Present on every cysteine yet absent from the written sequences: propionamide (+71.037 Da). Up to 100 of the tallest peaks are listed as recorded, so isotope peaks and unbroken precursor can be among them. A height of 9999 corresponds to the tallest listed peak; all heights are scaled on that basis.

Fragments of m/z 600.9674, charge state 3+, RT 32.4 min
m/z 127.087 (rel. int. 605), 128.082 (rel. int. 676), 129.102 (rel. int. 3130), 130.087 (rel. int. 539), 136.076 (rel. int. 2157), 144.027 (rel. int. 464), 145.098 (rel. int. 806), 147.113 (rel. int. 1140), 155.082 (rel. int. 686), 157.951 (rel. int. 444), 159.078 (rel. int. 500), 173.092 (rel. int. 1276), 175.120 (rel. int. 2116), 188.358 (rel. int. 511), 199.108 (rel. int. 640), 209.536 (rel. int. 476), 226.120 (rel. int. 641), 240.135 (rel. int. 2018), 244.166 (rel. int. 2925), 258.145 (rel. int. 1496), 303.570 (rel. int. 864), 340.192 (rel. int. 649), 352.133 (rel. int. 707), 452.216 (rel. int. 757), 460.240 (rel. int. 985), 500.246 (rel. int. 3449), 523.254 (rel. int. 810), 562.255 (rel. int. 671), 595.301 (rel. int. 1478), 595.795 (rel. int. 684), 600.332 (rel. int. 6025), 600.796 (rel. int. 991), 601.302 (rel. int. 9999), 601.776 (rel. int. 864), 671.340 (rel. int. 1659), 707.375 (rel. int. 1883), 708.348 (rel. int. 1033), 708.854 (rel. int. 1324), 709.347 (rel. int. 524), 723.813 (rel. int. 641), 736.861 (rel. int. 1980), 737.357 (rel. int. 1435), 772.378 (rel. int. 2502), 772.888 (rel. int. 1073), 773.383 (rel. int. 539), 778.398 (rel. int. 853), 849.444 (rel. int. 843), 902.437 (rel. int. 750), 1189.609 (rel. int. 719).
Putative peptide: ASVAGPEGGGPLHPNPTDK
Confidence in the match: 0.90
Mods: none; Molecular formula: C77H121N23O27; Calculated mass: 1799.8802 Da; Error: +0.1 ppm; Matched intensity: 34%; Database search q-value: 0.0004; Neutral mass: 1799.880 Da
Explained peaks: 147.11 y1, 460.24 y4, 671.34 y6, 1189.61 y12, 595.30 y12++, 708.35 y14++, 736.86 y15++, 772.38 y16++, 159.08 b2, 258.15 b3, 129.10 y1-H2O, 130.09 y1-NH3, 173.09 y3-H2O++, 240.14 b3-H2O, 226.12 int(AGP), 708.85 y14++ 13C, 737.36 y15++ 13C
Probable second peptide in the scan: FGM[+15.9949]AAALAGTM[+15.9949]K, charge 2, m/z 600.79; its peaks: 352.13 b3, 452.22 y4, 523.25 y5, 707.38 y7

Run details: Taxon: Bos taurus. Sample details: strain: German Holstein; material: kidney cortex and medulla; medium: total mixed ration, 15% crude protein. Protein digestion was performed with trypsin. Which instrument? Q Exactive HF.